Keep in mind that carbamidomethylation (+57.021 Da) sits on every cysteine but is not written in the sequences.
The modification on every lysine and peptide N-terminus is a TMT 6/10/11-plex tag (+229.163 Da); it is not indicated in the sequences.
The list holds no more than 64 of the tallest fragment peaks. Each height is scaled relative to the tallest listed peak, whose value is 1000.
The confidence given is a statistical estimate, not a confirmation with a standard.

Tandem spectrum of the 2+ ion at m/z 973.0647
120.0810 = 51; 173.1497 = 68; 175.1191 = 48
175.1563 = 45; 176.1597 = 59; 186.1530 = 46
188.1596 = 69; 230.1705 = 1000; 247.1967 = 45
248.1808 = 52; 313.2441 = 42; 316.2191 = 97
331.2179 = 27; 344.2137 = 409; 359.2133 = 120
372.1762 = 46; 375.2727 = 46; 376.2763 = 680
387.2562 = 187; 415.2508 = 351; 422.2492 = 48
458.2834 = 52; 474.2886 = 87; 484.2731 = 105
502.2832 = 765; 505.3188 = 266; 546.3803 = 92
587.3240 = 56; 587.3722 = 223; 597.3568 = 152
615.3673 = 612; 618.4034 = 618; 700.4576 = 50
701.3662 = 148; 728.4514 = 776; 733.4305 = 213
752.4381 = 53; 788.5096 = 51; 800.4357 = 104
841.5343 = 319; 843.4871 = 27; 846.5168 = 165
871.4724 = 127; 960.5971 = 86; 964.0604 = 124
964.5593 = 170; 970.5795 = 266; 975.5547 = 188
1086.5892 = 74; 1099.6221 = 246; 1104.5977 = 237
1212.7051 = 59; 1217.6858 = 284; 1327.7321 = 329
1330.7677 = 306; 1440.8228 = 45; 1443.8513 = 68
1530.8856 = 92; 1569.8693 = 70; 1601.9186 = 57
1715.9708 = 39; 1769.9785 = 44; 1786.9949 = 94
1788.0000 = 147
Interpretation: NASILLEELDLEK (almost certain)
Calculated monoisotopic mass: 1944.1185 Da
Share of listed intensity explained: 84%
Cleavages seen: 12 of 12
Protein: Ankyrin repeat domain-containing protein 17 (ANKRD17, O75179)
Observed mass: 1944.115 Da
Assignments:
- 230.17: tag ion
- 316.22: a1
- 344.21: b1
- 372.18: int LEE
- 376.28: y1
- 387.26: a2
- 415.25: b2
- 474.29: a3
- 484.27: b3-H2O
- 502.28: b3
- 505.32: y2
- 587.37: a4
- 597.36: b4-H2O
- 615.37: b4
- 618.40: y3
- 700.46: a5
- 728.45: b5
- 733.43: y4
- 841.53: b6
- 846.52: y5
- 964.06: precursor-H2O++
- 964.56: precursor-NH3++
- 970.58: b7
- 975.55: y6
- 1086.59: y7-H2O
- 1099.62: b8
- 1104.60: y7
- 1212.71: b9
- 1217.69: y8
- 1327.73: b10
- 1330.77: y9
- 1440.82: b11
- 1443.85: y10
- 1530.89: y11
- 1569.87: b12
- 1601.92: y12

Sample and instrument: The sample under study is from Homo sapiens. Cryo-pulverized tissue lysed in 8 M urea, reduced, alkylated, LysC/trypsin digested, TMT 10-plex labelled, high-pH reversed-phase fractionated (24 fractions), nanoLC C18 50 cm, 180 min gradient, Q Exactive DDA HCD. Conditions of this sample: material: lung tissue; clinical group: never-smoker lung adenocarcinoma without EGFR or ALK alteration; extract: tryptic peptides, high-pH reversed-phase fraction, global proteome; fraction: 16. Enzymatic digestion was performed using trypsin. Peptides were fragmented with HCD and the spectra were recorded on Q Exactive.